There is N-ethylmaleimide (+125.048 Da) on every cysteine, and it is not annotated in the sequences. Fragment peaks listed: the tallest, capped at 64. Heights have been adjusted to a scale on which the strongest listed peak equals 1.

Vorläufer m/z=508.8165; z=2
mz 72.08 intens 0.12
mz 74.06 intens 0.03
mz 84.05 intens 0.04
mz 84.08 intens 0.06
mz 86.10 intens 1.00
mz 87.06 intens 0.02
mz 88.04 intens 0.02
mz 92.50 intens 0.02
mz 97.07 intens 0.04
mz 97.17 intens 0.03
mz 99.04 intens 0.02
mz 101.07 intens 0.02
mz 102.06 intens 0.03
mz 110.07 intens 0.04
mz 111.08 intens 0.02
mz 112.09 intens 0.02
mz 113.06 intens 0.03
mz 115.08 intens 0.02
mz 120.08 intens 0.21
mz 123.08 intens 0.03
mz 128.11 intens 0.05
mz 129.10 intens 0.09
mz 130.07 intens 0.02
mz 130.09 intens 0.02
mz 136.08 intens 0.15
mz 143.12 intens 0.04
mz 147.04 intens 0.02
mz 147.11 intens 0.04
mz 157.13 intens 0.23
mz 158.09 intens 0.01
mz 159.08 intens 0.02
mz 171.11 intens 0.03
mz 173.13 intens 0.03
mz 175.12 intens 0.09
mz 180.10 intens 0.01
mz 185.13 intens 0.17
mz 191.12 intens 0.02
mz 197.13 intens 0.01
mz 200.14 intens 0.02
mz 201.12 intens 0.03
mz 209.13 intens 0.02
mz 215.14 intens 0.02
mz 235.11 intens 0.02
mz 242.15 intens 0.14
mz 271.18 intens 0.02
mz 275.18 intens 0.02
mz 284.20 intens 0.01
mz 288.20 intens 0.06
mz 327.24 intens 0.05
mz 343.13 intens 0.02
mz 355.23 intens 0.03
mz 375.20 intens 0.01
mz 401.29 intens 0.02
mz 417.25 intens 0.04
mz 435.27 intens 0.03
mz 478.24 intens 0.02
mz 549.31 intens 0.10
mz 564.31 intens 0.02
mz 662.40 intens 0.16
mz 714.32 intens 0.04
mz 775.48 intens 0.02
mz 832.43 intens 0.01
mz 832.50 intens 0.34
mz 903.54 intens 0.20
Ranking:
#1 IAGLLNFIR [0.99]
Mods: none; Formula: C48H81N13O11; Calculated monoisotopic mass: 1015.6179 Da; Share of listed intensity explained: 69%; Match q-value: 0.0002; Observed mass: 1015.618 Da
Identified fragments: {"175.12": "y1", "288.20": "y2", "435.27": "y3", "549.31": "y4", "662.40": "y5", "775.48": "y6", "832.50": "y7", "903.54": "y8", "185.13": "b2", "242.15": "b3", "355.23": "b4", "158.09": "y1-NH3", "271.18": "y2-NH3", "157.13": "a2", "327.24": "a4", "143.12": "internal-GL-CO", "171.11": "internal-GL", "284.20": "internal-GLL", "375.20": "internal-LNF", "86.10": "imm. L/I", "87.06": "imm. N", "112.09": "imm. R-NH3", "120.08": "imm. F"}

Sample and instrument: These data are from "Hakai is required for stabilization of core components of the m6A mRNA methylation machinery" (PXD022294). The sample derives from Drosophila melanogaster. Recorded for this sample: strain: S2R+; material: cells; genotype: control knockdown (lacZ dsRNA). The enzyme used for digestion was trypsin. Tandem mass spectra were obtained on Q Exactive Plus by means of HCD fragmentation.